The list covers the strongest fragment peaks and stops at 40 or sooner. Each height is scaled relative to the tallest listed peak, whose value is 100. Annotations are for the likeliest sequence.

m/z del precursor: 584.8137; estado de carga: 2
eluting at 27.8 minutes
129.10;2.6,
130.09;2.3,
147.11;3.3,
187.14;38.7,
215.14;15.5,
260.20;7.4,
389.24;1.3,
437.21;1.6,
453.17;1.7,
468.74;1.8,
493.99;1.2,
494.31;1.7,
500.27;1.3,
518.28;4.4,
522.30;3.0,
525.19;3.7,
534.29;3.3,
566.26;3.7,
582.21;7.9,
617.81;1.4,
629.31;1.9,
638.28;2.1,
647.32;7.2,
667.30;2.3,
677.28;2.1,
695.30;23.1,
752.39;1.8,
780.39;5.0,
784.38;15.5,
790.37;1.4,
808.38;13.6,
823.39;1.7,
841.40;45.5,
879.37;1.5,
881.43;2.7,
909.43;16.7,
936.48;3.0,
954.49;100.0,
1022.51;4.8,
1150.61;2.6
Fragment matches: [(147.11, "y1"), (260.20, "y2"), (389.24, "y3"), (518.28, "y4"), (647.32, "y5"), (784.38, "y6"), (841.40, "y7"), (954.49, "y8"), (534.29, "y9 2+"), (215.14, "b2"), (522.30, "b5"), (780.39, "b7"), (909.43, "b8"), (1022.51, "b9"), (129.10, "y1-H2O"), (130.09, "y1-NH3"), (500.27, "y4-H2O"), (629.31, "y5-H2O"), (823.39, "y7-H2O"), (936.48, "y8-H2O"), (468.74, "y8-H2O 2+"), (187.14, "a2"), (494.31, "a5"), (752.39, "a7"), (881.43, "a8"), (437.21, "internal-LGHE"), (453.17, "internal-GHEE"), (525.19, "internal-HEEE")]
Likeliest peptide: TILGHEEEIK (0.99)
Modifications: none; Precursor error: -0.6 ppm; Measured neutral mass: 1167.613 Da; Order taken from the database: none

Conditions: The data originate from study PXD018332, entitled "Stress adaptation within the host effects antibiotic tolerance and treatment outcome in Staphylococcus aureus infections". The sample was prepared from Staphylococcus aureus. Experimental condition: extract: insoluble protein fraction, trypsin digest. Cleaved with trypsin. Instrument used: Q Exactive.